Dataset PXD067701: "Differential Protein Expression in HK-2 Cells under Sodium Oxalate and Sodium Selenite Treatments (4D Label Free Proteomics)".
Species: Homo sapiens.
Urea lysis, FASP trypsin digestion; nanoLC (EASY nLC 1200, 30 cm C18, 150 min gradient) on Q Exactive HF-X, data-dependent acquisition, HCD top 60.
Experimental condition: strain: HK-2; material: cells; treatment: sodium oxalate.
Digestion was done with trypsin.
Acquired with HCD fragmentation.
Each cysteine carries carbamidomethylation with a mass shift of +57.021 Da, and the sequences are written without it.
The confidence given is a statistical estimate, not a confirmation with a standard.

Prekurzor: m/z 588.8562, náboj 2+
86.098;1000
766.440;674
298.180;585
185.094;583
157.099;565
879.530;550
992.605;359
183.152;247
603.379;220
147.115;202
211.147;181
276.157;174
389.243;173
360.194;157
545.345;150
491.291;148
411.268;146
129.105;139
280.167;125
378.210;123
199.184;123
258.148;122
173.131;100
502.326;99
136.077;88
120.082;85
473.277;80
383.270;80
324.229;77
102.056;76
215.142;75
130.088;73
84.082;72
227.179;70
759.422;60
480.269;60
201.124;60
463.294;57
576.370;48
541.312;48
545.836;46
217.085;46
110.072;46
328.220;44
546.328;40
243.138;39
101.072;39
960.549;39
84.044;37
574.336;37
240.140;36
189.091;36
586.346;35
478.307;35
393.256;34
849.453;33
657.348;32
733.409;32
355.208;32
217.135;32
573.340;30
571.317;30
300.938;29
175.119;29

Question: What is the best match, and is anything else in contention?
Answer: SPLLYTLIEK
Chance of being right: 99%

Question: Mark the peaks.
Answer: 147.12 (y1 +K) | 276.16 (y2 +E) | 389.24 (y3 +I) | 502.33 (y4 +L) | 603.38 (y5 +T) | 766.44 (y6 +Y) | 879.53 (y7 +L) | 992.61 (y8 +L) | 545.35 (y9(2+) +P) | 185.09 (b2 +SP) | 298.18 (b3 +L) | 411.27 (b4 +L) | 574.34 (b5 +Y) | 129.11 (y1-18) | 130.09 (y1-17) | 258.15 (y2-18) | 586.35 (y5-17) | 280.17 (b3-18) | 393.26 (b4-18) | 657.35 (b6-18) | 157.10 (a2) | 383.27 (a4) | 183.15 (PL-28 internal) | 199.18 (LL-28 internal) | 211.15 (PL internal) | 215.14 (TL internal) | 227.18 (LL internal) | 243.14 (IE internal) | 324.23 (PLL internal) | 360.19 (LYT-18 internal) | 378.21 (LYT internal) | 491.29 (LLYT internal) | 84.04 (immonium E-18) | 84.08 (immonium K-17) | 86.10 (immonium L/I) | 102.06 (immonium E) | 136.08 (immonium Y)

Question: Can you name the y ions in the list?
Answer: y1, y2, y3, y4, y5, y6, y7, y8 and y9.